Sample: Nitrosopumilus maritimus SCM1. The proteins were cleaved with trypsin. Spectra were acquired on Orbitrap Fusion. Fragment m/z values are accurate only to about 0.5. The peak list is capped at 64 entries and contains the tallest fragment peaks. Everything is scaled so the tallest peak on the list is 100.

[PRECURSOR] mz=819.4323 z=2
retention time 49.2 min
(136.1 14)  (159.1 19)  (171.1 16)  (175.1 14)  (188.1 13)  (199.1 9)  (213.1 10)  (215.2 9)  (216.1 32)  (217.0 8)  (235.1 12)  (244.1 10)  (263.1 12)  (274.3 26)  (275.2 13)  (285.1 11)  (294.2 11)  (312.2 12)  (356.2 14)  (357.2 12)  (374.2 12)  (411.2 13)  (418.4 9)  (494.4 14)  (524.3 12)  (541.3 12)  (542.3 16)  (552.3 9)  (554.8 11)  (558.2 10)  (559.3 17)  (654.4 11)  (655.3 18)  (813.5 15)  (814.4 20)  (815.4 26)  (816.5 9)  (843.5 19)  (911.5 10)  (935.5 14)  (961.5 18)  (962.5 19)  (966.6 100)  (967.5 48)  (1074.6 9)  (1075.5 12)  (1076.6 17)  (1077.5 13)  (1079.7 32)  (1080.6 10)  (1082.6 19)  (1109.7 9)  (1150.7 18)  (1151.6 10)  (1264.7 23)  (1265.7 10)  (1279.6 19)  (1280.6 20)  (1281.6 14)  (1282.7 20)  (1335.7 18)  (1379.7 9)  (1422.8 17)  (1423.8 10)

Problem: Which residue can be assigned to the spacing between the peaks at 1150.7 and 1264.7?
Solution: For a gap of 114.0, the match is asparagine (N), with residue mass 114.0.

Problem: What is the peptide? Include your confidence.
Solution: NTSANALPEFVSLFK
Est. probability: 99%

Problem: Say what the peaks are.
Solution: y2 (294.2); y4 (494.4); y8 (966.6); y9 (1079.7); y10 (1150.7); y11 (1264.7); y12 (1335.7); y13 (1422.8); b2 (216.1); b4 (374.2); b6 (559.3); b2-NH3 (199.1); b3-H2O (285.1); b4-H2O (356.2); b6-H2O (541.3); b6-NH3 (542.3); b7-H2O (654.4); b7-NH3 (655.3); a2 (188.1); y8 isotope (967.5); y9 isotope (1080.6); y10 isotope (1151.6); y11 isotope (1265.7); y13 isotope (1423.8)

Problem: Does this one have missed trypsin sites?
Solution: No site was missed.

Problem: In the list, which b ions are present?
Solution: b2, b4 and b6.

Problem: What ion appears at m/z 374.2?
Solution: m/z 374.2 represents b4, namely the first 4 residues (NTSA), charge 1+.

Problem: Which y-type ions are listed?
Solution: y2, y4, y8, y9, y10, y11, y12 and y13.